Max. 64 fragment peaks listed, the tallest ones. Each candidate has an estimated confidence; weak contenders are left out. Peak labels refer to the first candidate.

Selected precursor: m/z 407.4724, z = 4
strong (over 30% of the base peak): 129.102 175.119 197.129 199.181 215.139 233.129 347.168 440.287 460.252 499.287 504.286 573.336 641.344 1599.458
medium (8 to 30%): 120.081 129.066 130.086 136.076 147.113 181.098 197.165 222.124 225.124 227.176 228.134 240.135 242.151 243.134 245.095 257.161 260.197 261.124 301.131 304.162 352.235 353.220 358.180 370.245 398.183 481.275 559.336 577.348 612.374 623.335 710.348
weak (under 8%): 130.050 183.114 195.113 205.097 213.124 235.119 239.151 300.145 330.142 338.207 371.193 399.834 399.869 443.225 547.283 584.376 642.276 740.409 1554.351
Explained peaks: 147.113 y1, 260.197 y2, 504.286 y4, 641.344 y5, 257.161 b2, 370.245 b3, 499.287 b4, 612.374 b5, 129.102 y1-18, 130.086 y1-17, 440.287 y4-64, 577.348 y5-64, 740.409 y6-64, 239.151 b2-18, 240.135 b2-17, 120.081 b2-18^2, 352.235 b3-18, 353.220 b3-17, 481.275 b4-18, 584.376 a5, 358.180 int PM(+15.99)I, 371.193 int QLE, 398.183 int PYH, 642.276 int PYHPM(+15.99), 136.076 Imm-Y
First choice: KQLELNPYHPM(+15.99)IK
Match probability: 99%
Mods: oxidation on M11
Calculated monoisotopic mass: 1625.8599 Da
Precursor error: +0.3 ppm
Share of listed intensity explained: 39%
Backbone bonds with an ion: 8 of 12
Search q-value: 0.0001
Observed mass: 1625.860 Da
Residues whose order the peaks leave open: K1-Q2, N6-Y8, P10-M11

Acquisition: The sample was sourced from Schistosoma mansoni. Conditions of this sample: material: esophageal fragment; time: adult, 45 days after mouse infection. The protein sample was treated with trypsin for digestion.